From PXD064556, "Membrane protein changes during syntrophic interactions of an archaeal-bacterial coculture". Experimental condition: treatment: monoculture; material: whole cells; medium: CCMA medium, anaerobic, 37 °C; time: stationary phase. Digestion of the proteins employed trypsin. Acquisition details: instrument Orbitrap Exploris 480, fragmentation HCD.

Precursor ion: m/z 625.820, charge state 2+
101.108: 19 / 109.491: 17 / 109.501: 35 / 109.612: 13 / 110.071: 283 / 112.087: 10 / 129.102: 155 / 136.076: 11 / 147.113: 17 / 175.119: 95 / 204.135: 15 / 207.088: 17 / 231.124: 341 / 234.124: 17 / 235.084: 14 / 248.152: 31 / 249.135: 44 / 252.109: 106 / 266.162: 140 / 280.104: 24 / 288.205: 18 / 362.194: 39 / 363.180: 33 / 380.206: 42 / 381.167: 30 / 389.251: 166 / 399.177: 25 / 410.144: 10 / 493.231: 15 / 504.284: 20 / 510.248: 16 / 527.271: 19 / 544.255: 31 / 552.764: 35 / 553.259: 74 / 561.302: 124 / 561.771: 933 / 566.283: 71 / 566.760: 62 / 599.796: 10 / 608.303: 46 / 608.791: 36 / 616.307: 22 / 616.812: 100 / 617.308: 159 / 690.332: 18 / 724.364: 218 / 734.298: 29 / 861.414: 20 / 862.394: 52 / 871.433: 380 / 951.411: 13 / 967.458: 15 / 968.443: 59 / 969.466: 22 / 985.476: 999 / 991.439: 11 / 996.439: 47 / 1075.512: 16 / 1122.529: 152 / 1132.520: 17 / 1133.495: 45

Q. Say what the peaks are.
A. y1+ = 175.119, y2+ = 288.205, y3+ = 389.251, y4+ = 504.284, y5+ = 561.302, y6+ = 724.364, y7+ = 871.433, y8+ = 985.476, y9+ = 1122.529, y9++ = 561.771, b2+ = 266.162, b3+ = 380.206, b4+ = 527.271, b5+ = 690.332, b7+ = 862.394, y8-H2O+ = 967.458, y8-NH3+ = 968.443, y9-H2O++ = 552.764, y9-NH3++ = 553.259, b2-H2O+ = 248.152, b2-NH3+ = 249.135, b3-H2O+ = 362.194, b3-NH3+ = 363.180, b4-NH3+ = 510.248, a1+ = 101.108, parent-H2O++ = 616.812, parent-NH3++ = 617.308, internal-HN = 252.109, internal-HNF = 399.177, Imm-H = 110.071, Imm-R-NH3 = 112.087, Imm-Y = 136.076

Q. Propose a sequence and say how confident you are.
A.
- KHNFYGDTLR 99%